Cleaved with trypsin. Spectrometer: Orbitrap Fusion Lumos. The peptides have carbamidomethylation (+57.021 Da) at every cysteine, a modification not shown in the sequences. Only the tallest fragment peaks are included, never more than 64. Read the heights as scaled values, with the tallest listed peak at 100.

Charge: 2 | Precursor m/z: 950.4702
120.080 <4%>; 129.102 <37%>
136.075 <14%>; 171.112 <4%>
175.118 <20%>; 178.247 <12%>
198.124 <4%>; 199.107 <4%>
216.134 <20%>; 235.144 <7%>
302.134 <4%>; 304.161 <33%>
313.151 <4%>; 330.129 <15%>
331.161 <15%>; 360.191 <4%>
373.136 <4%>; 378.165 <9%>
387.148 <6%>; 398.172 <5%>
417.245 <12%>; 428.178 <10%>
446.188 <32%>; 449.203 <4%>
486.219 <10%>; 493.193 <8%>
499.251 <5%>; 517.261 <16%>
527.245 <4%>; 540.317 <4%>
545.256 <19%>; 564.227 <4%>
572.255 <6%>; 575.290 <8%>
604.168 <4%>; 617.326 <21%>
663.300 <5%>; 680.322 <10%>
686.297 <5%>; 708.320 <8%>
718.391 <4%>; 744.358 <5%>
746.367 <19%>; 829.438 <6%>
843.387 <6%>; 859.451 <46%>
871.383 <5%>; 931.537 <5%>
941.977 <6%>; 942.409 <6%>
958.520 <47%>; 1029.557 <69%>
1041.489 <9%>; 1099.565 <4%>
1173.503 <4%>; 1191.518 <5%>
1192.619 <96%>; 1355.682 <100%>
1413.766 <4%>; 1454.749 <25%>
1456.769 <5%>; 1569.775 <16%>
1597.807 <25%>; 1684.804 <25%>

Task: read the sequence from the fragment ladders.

For precursor m/z 950.4702 and charge 2+: neutral mass 1898.926 Da.

y ions, from the C-terminus, starting at water plus a proton (19.018):
y1 175.118: +156.100 = R
y2 304.161: +129.043 = E
y3 417.245: +113.084 = L/I
y5 617.326: +200.081 = possibly A + E
y6 746.367: +129.041 = E
y7 859.451: +113.084 = L/I
y8 958.520: +99.069 = V
y9 1029.557: +71.037 = A
y10 1192.619: +163.062 = Y
y11 1355.682: +163.063 = Y
y12 1454.749: +99.067 = V
y13 1569.775: +115.026 = D
y14 1684.804: +115.029 = D
Subtract the last y ion from the whole peptide (MH+): 215.13 = possibly K + S

Start at 1.007 (a proton) and follow the b series from the N-terminus:
b2 216.134: +215.127 = possibly K + S
b3 331.161: +115.027 = D
b4 446.188: +115.027 = D
b5 545.256: +99.068 = V
b6 708.320: +163.064 = Y
b7 871.383: +163.063 = Y
b9 1041.489: +170.106 = possibly A + V, or G + L/I

Sequence with mass gaps: <gap 215.127>DDVYYAVLE<gap 200.081>LER. L stands for leucine or isoleucine, which have the same mass.

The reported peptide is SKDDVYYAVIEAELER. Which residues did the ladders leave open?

SK accounts for the 215.127 gap (calc. 215.127).
AE accounts for the 200.081 gap (calc. 200.080).
Peptide mass: 1898.926 Da (calculated).

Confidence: 99%
Fragment matches: 175.118 -> y1 | 304.161 -> y2 | 417.245 -> y3 | 617.326 -> y5 | 746.367 -> y6 | 859.451 -> y7 | 958.520 -> y8 | 1029.557 -> y9 | 1192.619 -> y10 | 1355.682 -> y11 | 1454.749 -> y12 | 1569.775 -> y13 | 1684.804 -> y14 | 216.134 -> b2 | 331.161 -> b3 | 446.188 -> b4 | 545.256 -> b5 | 708.320 -> b6 | 871.383 -> b7 | 1041.489 -> b9 | 198.124 -> b2-H2O | 199.107 -> b2-NH3 | 313.151 -> b3-H2O | 428.178 -> b4-H2O | 527.245 -> b5-H2O | 517.261 -> a5 | 680.322 -> a6 | 843.387 -> a7 | 171.112 -> AV internal | 330.129 -> DDV internal | 378.165 -> DVY internal | 398.172 -> YYA internal | 493.193 -> DDVY internal | 136.075 -> Imm-Y